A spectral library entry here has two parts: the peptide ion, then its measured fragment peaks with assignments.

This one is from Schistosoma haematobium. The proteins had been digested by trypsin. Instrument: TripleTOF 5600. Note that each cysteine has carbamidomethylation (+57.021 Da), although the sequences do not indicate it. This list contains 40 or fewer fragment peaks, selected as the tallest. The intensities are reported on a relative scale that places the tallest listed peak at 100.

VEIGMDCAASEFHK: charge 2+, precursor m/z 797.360
110.071,16(immonium H) 129.104,17(y1-H2O) 157.133,9 201.123,25(a2) 229.119,99(b2)
240.133,13 242.150,26 246.181,12 266.161,15(y2-H2O) 284.173,29(y2)
285.134,14(int. FH) 300.154,9(int. EIG) 327.241,10 342.201,8(b3) 375.227,9
399.224,10(b4) 417.181,15(int. IGMD) 431.239,25(y3) 454.265,8 560.281,12(y4)
647.317,41(y5) 718.351,47(y6) 789.392,38(y7) 949.425,44(y8) 997.439,17
1064.452,62(y9) 1195.491,27(y10) 1239.546,18 1252.480,32 1252.509,20(y11)
1252.519,80 1253.537,9 1253.552,21 1254.496,14 1365.578,13
1365.597,52(y12) 1365.613,30 1409.654,12 1494.642,10(y13) 1593.713,100(parent)
Confidence: confident, 99%

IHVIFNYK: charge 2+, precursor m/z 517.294
110.071,14(immonium H) 120.080,6(immonium F) 129.102,7(y1-H2O) 136.075,7(immonium Y) 147.111,4(y1)
166.060,12 199.182,4 209.139,8(int. HV-CO) 213.157,4 215.137,4
223.155,10(a2) 234.122,16(int. FN-CO) 237.134,9(int. HV) 250.118,3 251.149,41(b2)
262.118,3(int. FN) 267.100,3 310.176,10(y2) 332.210,5(b3-H2O) 350.219,21(b3)
375.201,3(int. IFN) 407.193,7(y3-NH3) 424.218,7(y3) 451.176,4 451.194,5
554.266,3(y4-NH3) 571.287,16(y4) 611.328,5 684.370,26(y5) 684.394,10
745.428,4 766.422,3 783.441,71(y6) 844.500,4 920.482,3
920.499,31(y7) 1033.496,4 1033.583,100(parent) 1250.683,4 1268.689,7
Confidence: confident, 99%

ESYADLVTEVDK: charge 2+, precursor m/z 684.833
120.081,19 129.102,18(y1-H2O) 136.075,100(immonium Y) 147.113,16(y1) 201.123,21(int. VT)
213.159,28(int. LV) 217.081,19(b2) 223.107,18 228.136,18 231.102,19
262.142,25(y2) 344.125,18 361.208,28(y3) 362.137,44(b3-H2O) 431.174,14
433.171,17(b4-H2O) 467.234,16 513.255,14 548.202,45(b5-H2O) 591.299,66(y5)
591.320,20 668.354,15 690.373,49(y6) 749.359,15 803.446,37(y7)
804.472,17 835.380,16 902.485,21 914.443,15 914.490,20
914.518,14 918.462,19 918.482,48(y8) 918.503,29 989.510,24(y9)
990.536,31 1030.562,16 1152.577,27(y10) 1351.737,15 1369.650,17
Confidence: confident, 99%